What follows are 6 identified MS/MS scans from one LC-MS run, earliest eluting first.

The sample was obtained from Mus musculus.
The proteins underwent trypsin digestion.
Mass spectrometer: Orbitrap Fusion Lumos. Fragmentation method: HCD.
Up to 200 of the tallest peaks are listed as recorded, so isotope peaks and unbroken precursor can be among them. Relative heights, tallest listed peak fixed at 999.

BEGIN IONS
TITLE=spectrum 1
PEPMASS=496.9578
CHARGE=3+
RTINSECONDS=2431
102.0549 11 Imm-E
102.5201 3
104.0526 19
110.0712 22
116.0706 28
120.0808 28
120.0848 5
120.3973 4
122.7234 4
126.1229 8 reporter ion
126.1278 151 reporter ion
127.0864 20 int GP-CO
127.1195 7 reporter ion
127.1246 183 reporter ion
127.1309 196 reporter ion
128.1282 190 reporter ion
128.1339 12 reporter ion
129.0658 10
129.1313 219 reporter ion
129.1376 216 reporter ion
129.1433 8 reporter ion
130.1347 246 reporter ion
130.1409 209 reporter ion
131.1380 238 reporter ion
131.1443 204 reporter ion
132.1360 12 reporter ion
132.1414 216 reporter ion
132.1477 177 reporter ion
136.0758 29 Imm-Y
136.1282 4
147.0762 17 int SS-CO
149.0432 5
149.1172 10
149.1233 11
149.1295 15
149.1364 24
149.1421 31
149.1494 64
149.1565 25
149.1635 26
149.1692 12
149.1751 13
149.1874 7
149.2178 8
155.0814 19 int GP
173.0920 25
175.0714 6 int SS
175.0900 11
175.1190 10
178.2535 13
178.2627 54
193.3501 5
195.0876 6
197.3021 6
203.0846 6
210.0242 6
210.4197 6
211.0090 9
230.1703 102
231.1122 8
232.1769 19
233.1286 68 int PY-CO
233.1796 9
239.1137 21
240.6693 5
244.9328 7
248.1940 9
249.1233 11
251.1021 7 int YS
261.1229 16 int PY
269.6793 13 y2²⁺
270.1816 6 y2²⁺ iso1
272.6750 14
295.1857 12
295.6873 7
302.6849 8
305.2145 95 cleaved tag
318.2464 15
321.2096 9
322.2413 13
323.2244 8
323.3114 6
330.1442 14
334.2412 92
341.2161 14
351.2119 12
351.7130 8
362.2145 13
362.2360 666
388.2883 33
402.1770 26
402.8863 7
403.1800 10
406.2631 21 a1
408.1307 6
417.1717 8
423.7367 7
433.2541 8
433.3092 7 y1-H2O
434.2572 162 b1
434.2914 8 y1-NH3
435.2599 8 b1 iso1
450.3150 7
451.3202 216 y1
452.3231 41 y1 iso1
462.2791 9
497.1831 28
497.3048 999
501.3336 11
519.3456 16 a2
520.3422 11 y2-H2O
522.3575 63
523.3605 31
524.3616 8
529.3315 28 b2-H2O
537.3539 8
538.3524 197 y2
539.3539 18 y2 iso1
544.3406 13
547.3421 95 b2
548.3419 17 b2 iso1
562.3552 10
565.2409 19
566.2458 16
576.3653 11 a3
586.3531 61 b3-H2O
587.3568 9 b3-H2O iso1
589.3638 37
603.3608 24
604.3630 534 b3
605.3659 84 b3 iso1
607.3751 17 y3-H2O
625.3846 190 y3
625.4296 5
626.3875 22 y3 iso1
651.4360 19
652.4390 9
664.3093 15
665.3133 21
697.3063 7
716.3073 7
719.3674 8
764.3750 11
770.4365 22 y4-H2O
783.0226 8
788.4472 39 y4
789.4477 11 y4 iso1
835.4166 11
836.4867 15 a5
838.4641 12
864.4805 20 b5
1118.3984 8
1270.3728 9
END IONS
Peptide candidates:
1) [TMTpro]-ELGPYSSK[TMTpro] | 0.99
Intensity explained: 60%; Protein: Calpain-2 catalytic subunit (Capn2, O08529); Taxon: Mus musculus

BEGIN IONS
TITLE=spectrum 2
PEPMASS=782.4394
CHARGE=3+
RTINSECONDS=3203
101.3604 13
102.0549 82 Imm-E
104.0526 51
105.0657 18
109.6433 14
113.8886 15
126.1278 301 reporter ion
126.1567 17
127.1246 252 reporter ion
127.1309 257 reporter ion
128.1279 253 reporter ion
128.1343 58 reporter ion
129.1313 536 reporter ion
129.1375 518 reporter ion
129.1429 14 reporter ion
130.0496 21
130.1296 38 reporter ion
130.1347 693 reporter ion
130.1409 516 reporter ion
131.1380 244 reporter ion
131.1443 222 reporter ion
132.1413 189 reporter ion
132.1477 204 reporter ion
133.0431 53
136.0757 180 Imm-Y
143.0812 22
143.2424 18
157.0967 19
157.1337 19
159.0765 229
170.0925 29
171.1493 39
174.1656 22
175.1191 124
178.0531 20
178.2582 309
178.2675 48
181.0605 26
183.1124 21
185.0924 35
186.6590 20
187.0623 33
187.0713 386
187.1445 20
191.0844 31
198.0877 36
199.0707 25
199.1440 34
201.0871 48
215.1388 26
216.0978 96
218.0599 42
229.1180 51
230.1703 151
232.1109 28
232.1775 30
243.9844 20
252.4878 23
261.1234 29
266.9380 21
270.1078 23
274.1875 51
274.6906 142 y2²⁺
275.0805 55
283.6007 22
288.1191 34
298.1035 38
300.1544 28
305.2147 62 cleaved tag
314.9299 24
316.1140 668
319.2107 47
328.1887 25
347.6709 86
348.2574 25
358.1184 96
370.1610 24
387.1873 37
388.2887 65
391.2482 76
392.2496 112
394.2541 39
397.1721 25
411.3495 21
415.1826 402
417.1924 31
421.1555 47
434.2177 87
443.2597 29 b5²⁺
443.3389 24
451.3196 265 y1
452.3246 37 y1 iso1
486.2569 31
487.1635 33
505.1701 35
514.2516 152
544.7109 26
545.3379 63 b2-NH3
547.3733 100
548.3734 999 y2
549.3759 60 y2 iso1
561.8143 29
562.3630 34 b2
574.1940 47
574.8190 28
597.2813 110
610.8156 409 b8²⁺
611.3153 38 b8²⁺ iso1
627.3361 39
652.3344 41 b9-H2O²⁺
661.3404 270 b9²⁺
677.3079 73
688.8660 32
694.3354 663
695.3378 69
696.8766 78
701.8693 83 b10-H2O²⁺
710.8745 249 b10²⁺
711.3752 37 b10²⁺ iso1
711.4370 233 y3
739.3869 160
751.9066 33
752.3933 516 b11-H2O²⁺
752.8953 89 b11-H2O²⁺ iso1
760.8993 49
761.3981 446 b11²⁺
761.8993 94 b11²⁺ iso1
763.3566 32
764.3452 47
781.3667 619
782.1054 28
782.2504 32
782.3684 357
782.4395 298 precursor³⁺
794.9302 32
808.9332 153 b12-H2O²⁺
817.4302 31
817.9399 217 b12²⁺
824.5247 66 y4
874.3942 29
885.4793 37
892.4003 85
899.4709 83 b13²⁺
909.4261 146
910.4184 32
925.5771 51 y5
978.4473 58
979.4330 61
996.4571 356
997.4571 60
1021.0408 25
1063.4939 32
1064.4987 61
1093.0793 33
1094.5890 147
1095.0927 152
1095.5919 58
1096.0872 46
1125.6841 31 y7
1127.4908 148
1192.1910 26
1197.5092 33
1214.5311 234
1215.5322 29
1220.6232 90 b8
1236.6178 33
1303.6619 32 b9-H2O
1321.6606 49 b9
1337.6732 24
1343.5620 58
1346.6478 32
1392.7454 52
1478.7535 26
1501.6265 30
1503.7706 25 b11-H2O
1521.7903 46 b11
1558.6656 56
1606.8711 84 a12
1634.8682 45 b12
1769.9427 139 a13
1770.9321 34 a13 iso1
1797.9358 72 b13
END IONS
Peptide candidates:
1) [TMTpro]-TRPPEGYDTVTLYPK[TMTpro] | 0.99
Intensity explained: 51%; Protein: PDZ and LIM domain protein 3 (Pdlim3, O70209); Taxon: Mus musculus

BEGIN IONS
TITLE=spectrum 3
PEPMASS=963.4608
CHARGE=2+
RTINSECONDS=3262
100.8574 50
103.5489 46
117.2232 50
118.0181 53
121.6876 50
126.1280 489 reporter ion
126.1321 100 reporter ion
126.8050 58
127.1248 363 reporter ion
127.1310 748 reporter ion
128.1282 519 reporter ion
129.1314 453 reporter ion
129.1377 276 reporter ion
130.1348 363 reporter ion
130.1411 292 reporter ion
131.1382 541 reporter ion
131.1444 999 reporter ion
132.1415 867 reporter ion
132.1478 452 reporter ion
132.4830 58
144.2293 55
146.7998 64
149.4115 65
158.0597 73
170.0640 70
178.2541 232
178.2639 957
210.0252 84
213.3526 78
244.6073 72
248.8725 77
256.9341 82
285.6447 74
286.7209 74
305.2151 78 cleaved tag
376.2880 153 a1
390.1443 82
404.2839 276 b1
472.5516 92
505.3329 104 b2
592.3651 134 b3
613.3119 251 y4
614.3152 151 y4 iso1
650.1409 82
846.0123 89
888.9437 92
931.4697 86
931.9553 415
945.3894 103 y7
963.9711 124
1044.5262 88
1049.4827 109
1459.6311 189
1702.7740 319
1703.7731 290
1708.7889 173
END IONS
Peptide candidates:
1) [TMTpro]-VTSLM[Oxidation]EGC[Carbamidomethyl]DYQFR | 0.90
Intensity explained: 62%; Protein: Titin (Ttn, A2ASS6); Taxon: Mus musculus

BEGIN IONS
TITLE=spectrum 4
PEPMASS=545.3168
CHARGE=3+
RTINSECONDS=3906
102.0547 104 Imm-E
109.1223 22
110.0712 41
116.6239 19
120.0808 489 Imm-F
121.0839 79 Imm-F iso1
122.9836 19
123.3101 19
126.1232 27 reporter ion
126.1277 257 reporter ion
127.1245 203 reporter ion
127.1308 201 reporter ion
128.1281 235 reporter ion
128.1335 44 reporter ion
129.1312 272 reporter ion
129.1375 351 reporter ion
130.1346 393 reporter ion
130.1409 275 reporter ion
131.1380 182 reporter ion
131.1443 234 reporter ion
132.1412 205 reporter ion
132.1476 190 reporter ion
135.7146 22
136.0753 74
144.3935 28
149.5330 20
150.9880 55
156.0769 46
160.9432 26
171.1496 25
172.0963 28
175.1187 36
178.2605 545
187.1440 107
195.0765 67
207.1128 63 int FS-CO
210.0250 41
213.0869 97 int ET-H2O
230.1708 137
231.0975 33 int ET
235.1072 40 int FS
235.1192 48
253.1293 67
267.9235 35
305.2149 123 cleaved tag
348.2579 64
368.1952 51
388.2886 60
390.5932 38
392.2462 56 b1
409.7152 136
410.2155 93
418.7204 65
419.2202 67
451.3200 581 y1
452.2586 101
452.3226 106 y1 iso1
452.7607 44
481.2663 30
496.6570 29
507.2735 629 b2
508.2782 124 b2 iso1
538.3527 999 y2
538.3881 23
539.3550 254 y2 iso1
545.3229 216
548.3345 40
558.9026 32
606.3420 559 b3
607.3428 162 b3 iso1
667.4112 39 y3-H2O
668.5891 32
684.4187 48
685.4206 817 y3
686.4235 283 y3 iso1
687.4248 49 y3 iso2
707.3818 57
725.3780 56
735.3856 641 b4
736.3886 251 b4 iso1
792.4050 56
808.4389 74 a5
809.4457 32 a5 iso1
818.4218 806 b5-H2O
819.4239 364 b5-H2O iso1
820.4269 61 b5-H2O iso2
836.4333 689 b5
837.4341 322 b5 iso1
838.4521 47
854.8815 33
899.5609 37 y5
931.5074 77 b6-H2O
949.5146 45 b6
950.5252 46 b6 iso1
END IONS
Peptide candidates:
1) [TMTpro]-SDVETIFSK[TMTpro] | 0.99
Intensity explained: 81%; Protein: RNA-binding protein Raly (Raly, Q64012); Taxon: Mus musculus

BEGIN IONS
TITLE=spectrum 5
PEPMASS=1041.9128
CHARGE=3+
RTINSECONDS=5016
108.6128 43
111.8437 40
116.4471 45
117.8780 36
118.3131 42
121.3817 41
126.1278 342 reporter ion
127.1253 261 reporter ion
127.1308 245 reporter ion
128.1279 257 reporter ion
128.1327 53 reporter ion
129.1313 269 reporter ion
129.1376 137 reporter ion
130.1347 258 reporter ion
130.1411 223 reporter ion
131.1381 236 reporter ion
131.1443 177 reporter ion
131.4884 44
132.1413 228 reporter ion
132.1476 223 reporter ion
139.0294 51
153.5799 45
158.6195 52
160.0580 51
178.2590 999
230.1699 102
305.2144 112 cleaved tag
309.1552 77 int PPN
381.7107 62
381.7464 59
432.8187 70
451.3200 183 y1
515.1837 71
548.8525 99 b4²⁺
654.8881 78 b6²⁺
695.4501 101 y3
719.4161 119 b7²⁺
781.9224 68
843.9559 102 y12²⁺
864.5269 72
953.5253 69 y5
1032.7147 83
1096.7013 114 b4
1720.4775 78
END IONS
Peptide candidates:
1) [TMTpro]-YK[TMTpro]PVPDEPPNPTNIEEMLK[TMTpro] | 0.90
Intensity explained: 65%; Protein: Tropomodulin-4 (Tmod4, Q9JLH8); Taxon: Mus musculus

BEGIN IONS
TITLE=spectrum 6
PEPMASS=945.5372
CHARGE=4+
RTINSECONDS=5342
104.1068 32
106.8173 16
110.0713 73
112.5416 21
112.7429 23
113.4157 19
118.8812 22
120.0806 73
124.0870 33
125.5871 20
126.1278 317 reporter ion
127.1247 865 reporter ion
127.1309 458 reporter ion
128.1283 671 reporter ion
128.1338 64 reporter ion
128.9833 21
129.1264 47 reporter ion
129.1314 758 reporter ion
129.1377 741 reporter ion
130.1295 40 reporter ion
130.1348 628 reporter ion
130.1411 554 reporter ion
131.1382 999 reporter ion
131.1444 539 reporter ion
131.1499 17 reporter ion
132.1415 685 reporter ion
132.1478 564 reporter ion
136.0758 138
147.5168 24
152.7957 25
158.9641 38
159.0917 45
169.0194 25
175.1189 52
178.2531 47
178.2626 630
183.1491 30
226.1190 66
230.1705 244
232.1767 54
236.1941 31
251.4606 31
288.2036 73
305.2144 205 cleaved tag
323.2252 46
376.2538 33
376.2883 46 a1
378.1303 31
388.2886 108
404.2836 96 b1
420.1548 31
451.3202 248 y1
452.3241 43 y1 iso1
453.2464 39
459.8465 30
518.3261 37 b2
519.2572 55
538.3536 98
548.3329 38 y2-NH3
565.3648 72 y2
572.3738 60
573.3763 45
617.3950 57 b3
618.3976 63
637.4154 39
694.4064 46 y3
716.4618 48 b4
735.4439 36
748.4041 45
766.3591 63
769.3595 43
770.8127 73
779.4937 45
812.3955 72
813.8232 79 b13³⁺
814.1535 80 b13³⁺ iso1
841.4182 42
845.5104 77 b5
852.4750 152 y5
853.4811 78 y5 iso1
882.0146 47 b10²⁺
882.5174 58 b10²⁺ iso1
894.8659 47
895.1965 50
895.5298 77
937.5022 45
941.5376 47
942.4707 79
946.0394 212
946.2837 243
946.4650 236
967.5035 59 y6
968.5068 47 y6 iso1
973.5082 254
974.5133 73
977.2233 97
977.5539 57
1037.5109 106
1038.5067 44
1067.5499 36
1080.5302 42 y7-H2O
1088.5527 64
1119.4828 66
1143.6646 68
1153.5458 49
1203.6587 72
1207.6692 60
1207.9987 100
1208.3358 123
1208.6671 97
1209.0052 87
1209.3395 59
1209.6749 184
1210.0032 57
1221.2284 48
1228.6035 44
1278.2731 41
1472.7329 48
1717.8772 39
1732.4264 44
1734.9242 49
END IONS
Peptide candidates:
1) [TMTpro]-VNVVEQEK[TMTpro]IDK[TMTpro]LMIEMDGTENK[TMTpro] | 0.99
Intensity explained: 61%